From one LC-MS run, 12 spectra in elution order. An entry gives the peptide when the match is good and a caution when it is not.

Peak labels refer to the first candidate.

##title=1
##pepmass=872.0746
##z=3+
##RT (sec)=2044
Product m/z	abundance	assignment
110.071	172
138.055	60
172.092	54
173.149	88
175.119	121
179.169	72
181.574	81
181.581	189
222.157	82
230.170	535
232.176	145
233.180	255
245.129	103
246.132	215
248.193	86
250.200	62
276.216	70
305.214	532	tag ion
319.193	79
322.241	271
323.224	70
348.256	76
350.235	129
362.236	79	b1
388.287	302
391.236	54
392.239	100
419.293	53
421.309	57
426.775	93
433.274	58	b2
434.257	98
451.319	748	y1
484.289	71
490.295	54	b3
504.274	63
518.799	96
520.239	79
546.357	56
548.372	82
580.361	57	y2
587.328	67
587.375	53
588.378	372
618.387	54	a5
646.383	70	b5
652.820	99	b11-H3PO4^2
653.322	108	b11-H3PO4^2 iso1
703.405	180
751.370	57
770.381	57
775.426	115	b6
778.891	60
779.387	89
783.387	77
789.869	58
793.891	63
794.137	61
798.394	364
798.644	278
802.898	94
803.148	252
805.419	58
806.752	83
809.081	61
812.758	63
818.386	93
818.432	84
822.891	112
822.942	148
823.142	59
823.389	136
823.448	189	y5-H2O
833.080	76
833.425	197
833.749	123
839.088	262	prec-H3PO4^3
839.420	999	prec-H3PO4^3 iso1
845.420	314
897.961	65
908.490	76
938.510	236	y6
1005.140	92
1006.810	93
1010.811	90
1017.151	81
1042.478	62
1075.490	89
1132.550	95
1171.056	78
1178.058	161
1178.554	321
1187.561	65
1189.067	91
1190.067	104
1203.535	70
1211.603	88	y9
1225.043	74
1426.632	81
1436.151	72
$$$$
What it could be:
  [TMTpro]-GAGGVES[Phospho]GRC[Carbamidomethyl]SGSEPSSSEK[TMTpro] as its M+1 isotope: 55%
  [TMTpro]-GAGGVESGRC[Carbamidomethyl]S[Phospho]GSEPSSSEK[TMTpro] as its M+1 isotope: 35%
The peaks do not settle the modification site.
Protein match: Microspherule protein 1 (Mcrs1, Q99L90)
Residues: 75-94

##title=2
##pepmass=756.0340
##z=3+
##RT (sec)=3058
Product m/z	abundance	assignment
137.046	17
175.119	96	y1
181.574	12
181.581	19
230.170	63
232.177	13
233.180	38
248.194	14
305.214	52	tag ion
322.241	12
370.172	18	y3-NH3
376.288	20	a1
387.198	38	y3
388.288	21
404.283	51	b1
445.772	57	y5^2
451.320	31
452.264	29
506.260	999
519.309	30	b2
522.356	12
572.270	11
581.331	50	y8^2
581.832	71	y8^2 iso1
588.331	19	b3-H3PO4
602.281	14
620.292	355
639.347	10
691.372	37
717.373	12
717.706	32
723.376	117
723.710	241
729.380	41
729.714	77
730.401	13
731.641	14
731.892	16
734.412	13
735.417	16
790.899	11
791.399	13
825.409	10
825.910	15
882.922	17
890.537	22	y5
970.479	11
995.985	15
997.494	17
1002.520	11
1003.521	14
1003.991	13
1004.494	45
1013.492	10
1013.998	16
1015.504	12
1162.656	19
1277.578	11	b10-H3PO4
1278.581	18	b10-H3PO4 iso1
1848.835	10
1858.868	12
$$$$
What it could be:
  [TMTpro]-VDS[Phospho]SSEDGVDAK[TMTpro]PDR as its M+1 isotope: 50%
  [TMTpro]-VDSSS[Phospho]EDGVDAK[TMTpro]PDR as its M+1 isotope: 15%
  [TMTpro]-VDSS[Phospho]SEDGVDAK[TMTpro]PDR as its M+1 isotope: 10%
  anything else: 25%
The peaks do not settle the modification site.

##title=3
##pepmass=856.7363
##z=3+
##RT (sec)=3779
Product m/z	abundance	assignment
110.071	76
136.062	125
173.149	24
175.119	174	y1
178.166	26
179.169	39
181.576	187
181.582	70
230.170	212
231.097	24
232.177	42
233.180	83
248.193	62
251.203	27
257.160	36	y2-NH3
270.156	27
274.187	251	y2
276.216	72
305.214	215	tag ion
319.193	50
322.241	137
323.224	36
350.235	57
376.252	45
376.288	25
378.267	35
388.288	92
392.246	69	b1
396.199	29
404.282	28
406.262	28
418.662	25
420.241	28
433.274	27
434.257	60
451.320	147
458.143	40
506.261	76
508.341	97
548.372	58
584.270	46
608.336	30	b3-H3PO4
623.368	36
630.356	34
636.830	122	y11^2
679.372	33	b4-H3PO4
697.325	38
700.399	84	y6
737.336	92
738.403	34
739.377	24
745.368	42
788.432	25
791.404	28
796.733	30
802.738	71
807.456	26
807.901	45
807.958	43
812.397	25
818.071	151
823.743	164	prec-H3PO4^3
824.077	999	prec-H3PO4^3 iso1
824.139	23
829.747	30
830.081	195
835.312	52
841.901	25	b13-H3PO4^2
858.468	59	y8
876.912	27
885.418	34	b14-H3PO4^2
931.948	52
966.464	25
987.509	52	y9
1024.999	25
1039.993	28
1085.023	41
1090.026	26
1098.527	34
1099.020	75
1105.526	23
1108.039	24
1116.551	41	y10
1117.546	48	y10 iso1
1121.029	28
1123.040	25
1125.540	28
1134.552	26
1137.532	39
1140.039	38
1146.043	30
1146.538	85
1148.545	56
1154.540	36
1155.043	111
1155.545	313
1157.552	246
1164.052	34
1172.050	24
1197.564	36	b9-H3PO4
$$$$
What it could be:
  [TMTpro]-SFS[Phospho]ASQSTDREEASPVTEVR as its M+1 isotope: 45%
  [TMTpro]-SFSAS[Phospho]QSTDREEASPVTEVR as its M+1 isotope: 35%
  [TMTpro]-SFSASQS[Phospho]TDREEASPVTEVR as its M+1 isotope: 10%
The peaks do not settle the modification site.
Protein match: Zinc finger and BTB domain containing 21 (Zbtb21, E9Q444)
Residues: 437-456

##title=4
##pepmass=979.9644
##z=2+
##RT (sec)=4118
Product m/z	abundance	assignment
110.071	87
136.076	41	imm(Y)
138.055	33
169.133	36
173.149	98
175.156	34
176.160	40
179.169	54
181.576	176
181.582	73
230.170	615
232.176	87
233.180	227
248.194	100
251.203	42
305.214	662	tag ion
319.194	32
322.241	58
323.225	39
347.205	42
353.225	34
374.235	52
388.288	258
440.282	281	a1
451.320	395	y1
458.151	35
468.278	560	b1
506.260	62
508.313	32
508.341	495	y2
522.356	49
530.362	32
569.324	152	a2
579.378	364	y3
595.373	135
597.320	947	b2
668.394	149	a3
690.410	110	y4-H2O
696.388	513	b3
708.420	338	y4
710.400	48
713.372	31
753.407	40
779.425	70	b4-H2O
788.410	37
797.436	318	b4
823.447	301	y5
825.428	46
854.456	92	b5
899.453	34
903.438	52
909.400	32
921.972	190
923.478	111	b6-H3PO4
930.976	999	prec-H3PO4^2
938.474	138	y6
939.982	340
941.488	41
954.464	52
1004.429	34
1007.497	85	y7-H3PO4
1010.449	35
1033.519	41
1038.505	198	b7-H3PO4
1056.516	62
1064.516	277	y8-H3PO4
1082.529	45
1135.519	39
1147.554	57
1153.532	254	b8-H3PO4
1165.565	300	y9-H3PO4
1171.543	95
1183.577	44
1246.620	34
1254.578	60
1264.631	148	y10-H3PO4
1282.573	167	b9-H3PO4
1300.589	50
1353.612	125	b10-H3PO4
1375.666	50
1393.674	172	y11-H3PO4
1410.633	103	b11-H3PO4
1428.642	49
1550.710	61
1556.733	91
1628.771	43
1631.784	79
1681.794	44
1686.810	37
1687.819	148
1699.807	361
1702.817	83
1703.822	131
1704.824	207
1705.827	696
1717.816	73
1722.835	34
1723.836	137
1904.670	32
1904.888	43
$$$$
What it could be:
  [TMTpro]-YEVTGS[Phospho]DDEAGK[TMTpro]: 99%
Mods: a TMTpro tag on the N-terminus, phosphorylation on S6 and a TMTpro tag on K12
Molecular formula: C68[13C]14H130N15[15N]4O33P
Calculated monoisotopic mass: 1957.9167 Da
Protein match: AHNAK nucleoprotein (Ahnak, E9Q616)
Residues: 5602-5613
Peptide ends: one end was not made by the enzyme
Stretches of unproven order: none

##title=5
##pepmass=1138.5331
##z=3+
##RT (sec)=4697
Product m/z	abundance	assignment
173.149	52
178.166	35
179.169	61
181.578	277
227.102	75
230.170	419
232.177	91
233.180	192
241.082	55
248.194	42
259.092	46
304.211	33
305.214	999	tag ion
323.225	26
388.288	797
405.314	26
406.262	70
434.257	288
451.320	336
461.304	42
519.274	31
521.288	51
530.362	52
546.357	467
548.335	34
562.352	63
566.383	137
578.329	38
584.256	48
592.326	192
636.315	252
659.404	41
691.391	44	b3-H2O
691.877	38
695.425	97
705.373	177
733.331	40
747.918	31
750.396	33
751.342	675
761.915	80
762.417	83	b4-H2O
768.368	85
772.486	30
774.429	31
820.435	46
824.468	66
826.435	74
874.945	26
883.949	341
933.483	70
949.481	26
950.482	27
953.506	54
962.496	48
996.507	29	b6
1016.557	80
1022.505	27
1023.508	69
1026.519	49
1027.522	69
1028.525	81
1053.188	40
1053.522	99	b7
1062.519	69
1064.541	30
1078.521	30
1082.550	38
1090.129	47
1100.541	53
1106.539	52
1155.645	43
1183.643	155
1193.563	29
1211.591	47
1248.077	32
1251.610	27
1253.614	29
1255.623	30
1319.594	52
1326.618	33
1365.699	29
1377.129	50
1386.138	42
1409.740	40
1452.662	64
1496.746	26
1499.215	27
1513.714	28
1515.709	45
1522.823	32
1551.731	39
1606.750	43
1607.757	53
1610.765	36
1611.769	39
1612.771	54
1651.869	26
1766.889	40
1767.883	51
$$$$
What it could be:
  [TMTpro]-M[Oxidation]TRAESGPDLRYEMTYSGGGGGGGGGGGGGTSR as its M+1 isotope: 30%
  [TMTpro]-EQQC[Carbamidomethyl]GFFQWVDEN[Deamidated]VAPGSFAAPAWPGGR: 15%
  anything else: 55%

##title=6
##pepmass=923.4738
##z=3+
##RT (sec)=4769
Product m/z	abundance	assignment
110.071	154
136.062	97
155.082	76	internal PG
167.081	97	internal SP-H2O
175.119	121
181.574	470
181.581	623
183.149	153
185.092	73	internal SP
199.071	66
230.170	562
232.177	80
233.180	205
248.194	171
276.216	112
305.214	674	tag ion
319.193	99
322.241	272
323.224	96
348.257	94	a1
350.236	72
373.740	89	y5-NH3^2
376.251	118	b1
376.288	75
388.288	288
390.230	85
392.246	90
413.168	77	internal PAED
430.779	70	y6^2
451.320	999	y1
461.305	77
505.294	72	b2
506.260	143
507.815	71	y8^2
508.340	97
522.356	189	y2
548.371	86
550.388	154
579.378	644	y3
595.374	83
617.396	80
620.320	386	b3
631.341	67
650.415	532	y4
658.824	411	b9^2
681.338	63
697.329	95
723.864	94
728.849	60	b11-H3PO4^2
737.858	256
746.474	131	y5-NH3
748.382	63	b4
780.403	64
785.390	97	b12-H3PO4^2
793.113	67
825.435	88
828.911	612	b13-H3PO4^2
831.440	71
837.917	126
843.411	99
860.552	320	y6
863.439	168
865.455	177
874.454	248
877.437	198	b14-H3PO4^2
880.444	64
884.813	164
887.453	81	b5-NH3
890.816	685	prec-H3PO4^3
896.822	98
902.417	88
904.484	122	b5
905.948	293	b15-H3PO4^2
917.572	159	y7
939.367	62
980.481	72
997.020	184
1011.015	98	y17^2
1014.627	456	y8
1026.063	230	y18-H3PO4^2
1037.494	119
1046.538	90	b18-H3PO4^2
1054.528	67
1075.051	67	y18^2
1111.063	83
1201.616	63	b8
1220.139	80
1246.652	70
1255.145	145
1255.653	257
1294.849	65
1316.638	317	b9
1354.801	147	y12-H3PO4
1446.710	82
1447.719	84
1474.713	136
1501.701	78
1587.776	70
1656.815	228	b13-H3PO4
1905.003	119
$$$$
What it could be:
  [TMTpro]-AEN[Deamidated]QRPAEDS[Phospho]ALSPGPLAGAK[TMTpro]: 90%
Mods: a TMTpro tag on the N-terminus, deamidation on N3, phosphorylation on S10 and a TMTpro tag on K21
Molecular formula: C103[13C]14H193N28[15N]4O42P
Calculated monoisotopic mass: 2767.4039 Da
Protein match: Leucine-rich repeat flightless-interacting protein 1 (Lrrfip1, Q3UZ39)
Residues: 290-310
Stretches of unproven order: P6-E8, S10-S13, P16-L17

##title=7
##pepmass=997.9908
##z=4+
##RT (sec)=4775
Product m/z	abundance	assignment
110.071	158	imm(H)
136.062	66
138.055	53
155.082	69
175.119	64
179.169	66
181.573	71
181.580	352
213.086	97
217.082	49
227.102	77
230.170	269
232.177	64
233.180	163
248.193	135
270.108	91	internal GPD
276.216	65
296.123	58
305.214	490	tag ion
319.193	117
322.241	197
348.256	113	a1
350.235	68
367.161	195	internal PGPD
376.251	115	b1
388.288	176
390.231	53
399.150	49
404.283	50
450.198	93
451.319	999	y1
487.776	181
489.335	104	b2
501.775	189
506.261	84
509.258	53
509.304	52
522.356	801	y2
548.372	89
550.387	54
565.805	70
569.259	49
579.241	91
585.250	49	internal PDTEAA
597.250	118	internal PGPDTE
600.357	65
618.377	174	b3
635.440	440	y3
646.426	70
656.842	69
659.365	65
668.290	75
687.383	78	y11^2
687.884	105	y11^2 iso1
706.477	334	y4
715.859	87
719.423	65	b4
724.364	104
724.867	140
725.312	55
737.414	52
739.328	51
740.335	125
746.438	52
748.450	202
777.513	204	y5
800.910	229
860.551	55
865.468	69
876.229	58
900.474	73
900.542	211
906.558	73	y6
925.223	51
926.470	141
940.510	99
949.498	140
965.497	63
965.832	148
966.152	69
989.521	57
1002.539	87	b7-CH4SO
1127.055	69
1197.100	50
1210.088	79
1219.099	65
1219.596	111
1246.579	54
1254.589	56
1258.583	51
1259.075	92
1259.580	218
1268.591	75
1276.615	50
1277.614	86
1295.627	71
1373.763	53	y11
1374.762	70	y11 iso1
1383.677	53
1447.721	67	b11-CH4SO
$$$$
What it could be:
  [TMTpro]-ALETM[Oxidation]AEQTTDVVHS[Phospho]PSTDTTPGPDTEAALAK[TMTpro]: 45%
  [TMTpro]-ALETM[Oxidation]AEQTTDVVHSPSTDTT[Phospho]PGPDTEAALAK[TMTpro]: 15%
  [TMTpro]-ALETM[Oxidation]AEQTTDVVHSPS[Phospho]TDTTPGPDTEAALAK[TMTpro]: 10%
  anything else: 30%
The peaks do not settle the modification site.

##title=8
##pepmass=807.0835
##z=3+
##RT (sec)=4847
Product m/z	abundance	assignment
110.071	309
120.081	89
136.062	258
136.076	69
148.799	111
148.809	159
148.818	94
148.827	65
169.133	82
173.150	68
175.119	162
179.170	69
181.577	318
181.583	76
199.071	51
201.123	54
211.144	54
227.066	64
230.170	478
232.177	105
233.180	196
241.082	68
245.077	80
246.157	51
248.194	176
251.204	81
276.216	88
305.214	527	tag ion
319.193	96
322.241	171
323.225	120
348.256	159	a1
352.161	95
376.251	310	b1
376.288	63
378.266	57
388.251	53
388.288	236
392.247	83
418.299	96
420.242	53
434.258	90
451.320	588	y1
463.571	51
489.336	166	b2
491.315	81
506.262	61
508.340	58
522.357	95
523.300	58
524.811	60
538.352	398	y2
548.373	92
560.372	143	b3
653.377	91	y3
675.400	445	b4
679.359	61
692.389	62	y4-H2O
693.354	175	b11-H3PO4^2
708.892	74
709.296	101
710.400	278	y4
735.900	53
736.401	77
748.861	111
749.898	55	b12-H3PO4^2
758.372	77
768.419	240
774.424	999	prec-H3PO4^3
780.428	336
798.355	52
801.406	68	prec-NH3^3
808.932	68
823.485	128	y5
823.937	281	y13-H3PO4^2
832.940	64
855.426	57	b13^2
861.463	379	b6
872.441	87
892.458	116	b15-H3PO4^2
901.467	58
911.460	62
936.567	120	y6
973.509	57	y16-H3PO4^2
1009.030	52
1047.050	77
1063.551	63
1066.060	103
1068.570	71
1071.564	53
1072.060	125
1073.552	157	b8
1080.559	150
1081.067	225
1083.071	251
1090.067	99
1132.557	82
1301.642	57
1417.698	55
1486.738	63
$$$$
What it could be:
  [TMTpro]-ALADGEPDRSS[Phospho]LLGDSK[TMTpro]: 70%
  [TMTpro]-ALADGEPDRS[Phospho]SLLGDSK[TMTpro]: 30%
The peaks do not settle the modification site.
Protein match: Oxysterol-binding protein-related protein 8 (Osbpl8, B9EJ86)
Residues: 4-20

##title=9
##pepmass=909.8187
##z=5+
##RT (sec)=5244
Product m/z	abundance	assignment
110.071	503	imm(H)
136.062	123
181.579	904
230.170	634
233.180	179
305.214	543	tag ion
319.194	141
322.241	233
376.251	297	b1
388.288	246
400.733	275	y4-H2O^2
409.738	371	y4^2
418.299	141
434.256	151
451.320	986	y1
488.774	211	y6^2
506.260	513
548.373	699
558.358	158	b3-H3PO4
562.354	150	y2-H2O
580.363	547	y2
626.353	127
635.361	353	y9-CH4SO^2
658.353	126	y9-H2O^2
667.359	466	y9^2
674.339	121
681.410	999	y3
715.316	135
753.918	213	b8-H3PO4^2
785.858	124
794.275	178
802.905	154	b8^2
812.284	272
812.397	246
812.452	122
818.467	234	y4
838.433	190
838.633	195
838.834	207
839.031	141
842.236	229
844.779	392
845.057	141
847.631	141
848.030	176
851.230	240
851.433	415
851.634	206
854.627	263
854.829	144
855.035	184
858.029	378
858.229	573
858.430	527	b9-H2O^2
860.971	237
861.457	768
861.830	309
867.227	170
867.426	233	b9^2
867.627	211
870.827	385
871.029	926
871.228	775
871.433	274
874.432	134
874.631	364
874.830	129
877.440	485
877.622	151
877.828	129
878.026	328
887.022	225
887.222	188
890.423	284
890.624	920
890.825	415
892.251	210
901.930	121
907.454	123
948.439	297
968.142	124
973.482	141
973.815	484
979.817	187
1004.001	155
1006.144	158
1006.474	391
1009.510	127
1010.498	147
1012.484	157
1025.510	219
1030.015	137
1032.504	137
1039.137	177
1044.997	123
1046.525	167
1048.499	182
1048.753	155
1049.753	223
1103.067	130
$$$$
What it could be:
  [TMTpro]-ALS[Phospho]EEK[TMTpro]EEES[Phospho]GEEALPYRNS[Phospho]DPM[Oxidation]IGTHTEK[TMTpro]: 40%
  [TMTpro]-ALS[Phospho]EEK[TMTpro]EEESGEEALPY[Phospho]RNS[Phospho]DPM[Oxidation]IGTHTEK[TMTpro]: 25%
  [TMTpro]-ALS[Phospho]EEK[TMTpro]EEES[Phospho]GEEALPY[Phospho]RNSDPM[Oxidation]IGTHTEK[TMTpro]: 20%
  anything else: 15%
The peaks do not settle the modification site.

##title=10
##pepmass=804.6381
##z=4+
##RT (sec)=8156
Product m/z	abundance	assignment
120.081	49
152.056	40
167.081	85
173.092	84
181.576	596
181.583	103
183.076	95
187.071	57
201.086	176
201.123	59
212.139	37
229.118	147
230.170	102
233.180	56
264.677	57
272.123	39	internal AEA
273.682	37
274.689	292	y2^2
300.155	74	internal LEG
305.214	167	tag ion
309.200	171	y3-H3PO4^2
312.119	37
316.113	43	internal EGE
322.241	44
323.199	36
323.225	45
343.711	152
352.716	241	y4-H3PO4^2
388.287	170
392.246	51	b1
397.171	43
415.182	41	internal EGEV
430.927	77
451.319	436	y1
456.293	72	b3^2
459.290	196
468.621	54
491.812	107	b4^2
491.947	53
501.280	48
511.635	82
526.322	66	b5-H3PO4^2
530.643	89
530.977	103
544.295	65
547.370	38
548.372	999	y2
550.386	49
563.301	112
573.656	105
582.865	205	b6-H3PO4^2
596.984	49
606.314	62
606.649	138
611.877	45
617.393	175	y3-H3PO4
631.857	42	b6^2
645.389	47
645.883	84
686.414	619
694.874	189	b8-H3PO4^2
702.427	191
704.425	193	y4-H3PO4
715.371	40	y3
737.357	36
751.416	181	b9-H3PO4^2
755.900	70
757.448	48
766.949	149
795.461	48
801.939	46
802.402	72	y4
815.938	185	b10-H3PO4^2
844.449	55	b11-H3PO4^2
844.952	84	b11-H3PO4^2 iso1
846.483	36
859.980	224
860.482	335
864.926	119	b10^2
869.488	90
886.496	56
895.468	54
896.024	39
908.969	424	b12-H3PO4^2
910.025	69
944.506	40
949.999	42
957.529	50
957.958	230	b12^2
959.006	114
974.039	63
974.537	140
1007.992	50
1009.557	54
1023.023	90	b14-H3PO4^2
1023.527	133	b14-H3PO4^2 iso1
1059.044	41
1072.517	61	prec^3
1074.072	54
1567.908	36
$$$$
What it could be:
  [TMTpro]-SSK[TMTpro]AS[Phospho]LGS[Phospho]LEGEVEAEASS[Phospho]PK[TMTpro]: 98%
Mods: a TMTpro tag on the N-terminus, a TMTpro tag on K3, phosphorylation on S5, phosphorylation on S8, phosphorylation on S19 and a TMTpro tag on K21
Molecular formula: C109[13C]21H221N26[15N]6O54P3
Calculated monoisotopic mass: 3214.5270 Da
Protein match: AHNAK nucleoprotein (Ahnak, E9Q616)
Residues: 5518-5538
Stretches of unproven order: S2-K3, S5-L6, G7-E10, G11-E12, V13-A17

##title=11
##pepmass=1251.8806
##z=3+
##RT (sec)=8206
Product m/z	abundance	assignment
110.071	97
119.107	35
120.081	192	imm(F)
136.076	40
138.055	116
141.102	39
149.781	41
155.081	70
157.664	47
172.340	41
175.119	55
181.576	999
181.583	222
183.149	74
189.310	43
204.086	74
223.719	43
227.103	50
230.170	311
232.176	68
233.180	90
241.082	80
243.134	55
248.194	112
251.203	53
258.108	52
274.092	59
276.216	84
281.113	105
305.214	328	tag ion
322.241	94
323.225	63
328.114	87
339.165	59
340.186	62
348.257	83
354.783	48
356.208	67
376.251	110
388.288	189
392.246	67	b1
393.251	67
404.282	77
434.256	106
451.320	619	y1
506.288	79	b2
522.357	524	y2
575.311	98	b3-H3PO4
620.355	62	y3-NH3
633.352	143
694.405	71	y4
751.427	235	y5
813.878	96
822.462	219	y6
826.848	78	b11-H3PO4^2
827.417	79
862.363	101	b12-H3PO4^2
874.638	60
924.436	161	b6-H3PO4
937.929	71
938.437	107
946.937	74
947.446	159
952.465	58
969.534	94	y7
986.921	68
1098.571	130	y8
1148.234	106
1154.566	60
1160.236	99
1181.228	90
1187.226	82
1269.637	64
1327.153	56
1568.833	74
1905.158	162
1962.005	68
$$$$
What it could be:
  [TMTpro]-SNS[Phospho]FSDEREFS[Phospho]APST[Phospho]PTGTLEFAGGDAK[TMTpro]: 35%
  [TMTpro]-SNSFS[Phospho]DEREFS[Phospho]APST[Phospho]PTGTLEFAGGDAK[TMTpro]: 15%
  [TMTpro]-SNS[Phospho]FSDEREFS[Phospho]APS[Phospho]TPTGTLEFAGGDAK[TMTpro]: 10%
  [TMTpro]-SNS[Phospho]FSDEREFS[Phospho]APSTPT[Phospho]GTLEFAGGDAK[TMTpro]: 5%
  anything else: 35%
The peaks do not settle the modification site.

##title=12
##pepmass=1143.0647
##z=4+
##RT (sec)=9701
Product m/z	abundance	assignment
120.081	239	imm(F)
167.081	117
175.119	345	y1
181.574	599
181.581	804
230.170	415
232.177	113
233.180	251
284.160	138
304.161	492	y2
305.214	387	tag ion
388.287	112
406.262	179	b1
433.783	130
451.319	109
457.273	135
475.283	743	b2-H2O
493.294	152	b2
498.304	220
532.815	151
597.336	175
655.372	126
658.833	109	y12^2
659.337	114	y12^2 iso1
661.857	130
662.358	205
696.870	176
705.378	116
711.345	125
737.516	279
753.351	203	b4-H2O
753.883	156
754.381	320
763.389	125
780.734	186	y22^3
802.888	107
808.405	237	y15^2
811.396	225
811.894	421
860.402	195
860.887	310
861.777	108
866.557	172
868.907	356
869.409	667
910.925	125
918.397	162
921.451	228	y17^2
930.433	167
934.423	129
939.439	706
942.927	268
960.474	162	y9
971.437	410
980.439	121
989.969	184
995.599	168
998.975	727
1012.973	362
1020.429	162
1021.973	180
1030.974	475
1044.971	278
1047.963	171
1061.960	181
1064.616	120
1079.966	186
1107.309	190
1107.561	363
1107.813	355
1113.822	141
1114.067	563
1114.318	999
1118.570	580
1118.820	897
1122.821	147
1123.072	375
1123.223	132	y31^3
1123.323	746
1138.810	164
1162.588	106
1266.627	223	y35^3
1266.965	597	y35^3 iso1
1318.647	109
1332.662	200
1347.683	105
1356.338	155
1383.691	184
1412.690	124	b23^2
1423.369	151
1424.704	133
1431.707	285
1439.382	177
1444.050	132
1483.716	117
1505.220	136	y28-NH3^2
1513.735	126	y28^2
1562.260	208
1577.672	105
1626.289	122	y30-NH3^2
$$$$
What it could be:
  [TMTpro]-TSPT[Phospho]PSVFVELGEEELEAVTARPEAVERAEGAAQLSEER as its M+1 isotope: 45%
  [TMTpro]-TS[Phospho]PTPSVFVELGEEELEAVTARPEAVERAEGAAQLSEER as its M+1 isotope: 40%
  anything else: 15%
The peaks do not settle the modification site.
Protein match: Bcl-2-like protein 13 (Bcl2l13, P59017)
Residues: 342-380

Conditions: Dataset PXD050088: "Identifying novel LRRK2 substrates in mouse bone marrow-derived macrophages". The sample material stems from Mus musculus. The study asks how the Parkinson's disease-linked LRRK2 G2019S variant, and a kinase-dead D1994A mutant, change LRRK2 substrate phosphorylation in mouse bone marrow-derived macrophages after lysosomal damage. Wild-type and mutant macrophages, untreated or treated with LLOMe, were compared by TMTpro 16-plex proteomics and phosphoproteomics with four replicates per condition. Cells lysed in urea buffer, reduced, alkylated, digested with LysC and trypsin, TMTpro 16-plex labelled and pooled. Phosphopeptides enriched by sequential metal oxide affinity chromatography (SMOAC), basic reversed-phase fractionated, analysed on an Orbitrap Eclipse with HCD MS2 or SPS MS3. The protease used was trypsin. The fragmentation method was HCD, and the measurements were made on Orbitrap Eclipse.